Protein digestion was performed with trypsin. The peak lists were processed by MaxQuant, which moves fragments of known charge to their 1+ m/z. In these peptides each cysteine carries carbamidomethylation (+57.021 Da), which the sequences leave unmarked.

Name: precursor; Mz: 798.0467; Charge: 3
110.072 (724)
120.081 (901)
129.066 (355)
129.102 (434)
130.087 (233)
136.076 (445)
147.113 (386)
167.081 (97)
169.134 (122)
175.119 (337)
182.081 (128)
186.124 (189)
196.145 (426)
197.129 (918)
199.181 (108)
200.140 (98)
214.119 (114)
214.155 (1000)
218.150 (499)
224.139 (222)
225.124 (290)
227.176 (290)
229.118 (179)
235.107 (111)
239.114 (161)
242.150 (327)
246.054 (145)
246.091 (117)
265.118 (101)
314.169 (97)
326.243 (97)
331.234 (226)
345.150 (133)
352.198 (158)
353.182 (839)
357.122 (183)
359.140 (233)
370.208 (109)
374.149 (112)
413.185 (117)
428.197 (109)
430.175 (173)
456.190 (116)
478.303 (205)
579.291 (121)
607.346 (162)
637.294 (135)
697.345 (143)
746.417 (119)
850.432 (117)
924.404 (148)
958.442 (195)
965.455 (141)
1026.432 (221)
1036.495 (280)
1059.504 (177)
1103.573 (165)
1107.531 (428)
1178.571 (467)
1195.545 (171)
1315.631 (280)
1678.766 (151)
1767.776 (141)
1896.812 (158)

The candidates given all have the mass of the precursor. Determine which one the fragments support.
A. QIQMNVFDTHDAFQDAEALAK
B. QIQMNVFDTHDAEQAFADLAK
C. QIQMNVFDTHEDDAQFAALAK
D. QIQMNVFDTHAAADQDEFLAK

D (QIQMNVFDTHAAADQDEFLAK). Matching b and y ions: 8 for A, 8 for B, 8 for C and 14 for D.

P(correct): 0.99
Fragment ions: imm. H = 110.072 | imm. F = 120.081 | y(1)-H2O = 129.102 | y(1)-NH3 = 130.087 | y(1) = 147.113 | internal-NV-CO = 186.124 | y(2)-H2O = 200.140 | internal-NV = 214.119 | a(2) = 214.155 | y(2) = 218.150 | b(2)-H2O = 224.139 | b(2)-NH3 = 225.124 | internal-TH = 239.114 | b(2) = 242.150 | internal-MN = 246.091 | y(3) = 331.234 | b(3)-H2O = 352.198 | b(3)-NH3 = 353.182 | b(3) = 370.208 | internal-QMN = 374.149 | y(4) = 478.303 | y(5) = 607.346 | y(7) = 850.432 | b(8)-H2O = 958.442 | y(8) = 965.455 | y(9) = 1036.495 | y(10) = 1107.531 | y(11) = 1178.571 | y(12) = 1315.631 | y(15) = 1678.766 | b(16)-H2O = 1767.776 | b(17)-H2O = 1896.812